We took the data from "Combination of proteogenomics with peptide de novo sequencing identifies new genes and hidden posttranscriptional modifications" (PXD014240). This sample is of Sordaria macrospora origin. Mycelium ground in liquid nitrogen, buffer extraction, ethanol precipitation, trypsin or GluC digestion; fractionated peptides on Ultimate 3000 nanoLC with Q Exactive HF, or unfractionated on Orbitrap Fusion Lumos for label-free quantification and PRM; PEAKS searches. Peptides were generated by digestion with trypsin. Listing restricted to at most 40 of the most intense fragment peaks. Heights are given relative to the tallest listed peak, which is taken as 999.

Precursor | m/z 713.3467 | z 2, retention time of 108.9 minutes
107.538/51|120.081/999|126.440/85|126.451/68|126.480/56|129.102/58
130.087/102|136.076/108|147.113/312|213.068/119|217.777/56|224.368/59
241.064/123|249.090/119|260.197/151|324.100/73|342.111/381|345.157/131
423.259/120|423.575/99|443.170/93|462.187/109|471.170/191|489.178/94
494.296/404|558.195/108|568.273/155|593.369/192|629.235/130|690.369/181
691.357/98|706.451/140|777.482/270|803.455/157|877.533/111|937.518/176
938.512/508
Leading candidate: C[+39.9949]PTFC[+57.0215]ALVAYIK
ID confidence: likely, 75%
Precursor neutral mass: 1424.679 Da
Labelled peaks: {"imm(F)": 120.08, "y_4": 494.30, "b_3": 342.11, "y_1": 147.11, "y_7": 777.48, "y_5": 593.37, "b_4-18": 471.17, "y_8": 937.52, "y_2": 260.20, "y_6": 706.45, "int. C[+57.0215]AL": 345.16, "b_2": 241.06, "y_3": 423.26, "a_2": 213.07, "imm(Y)": 136.08, "y_1-17": 130.09, "b_4": 489.18, "b_3-18": 324.10, "y_1-18": 129.10}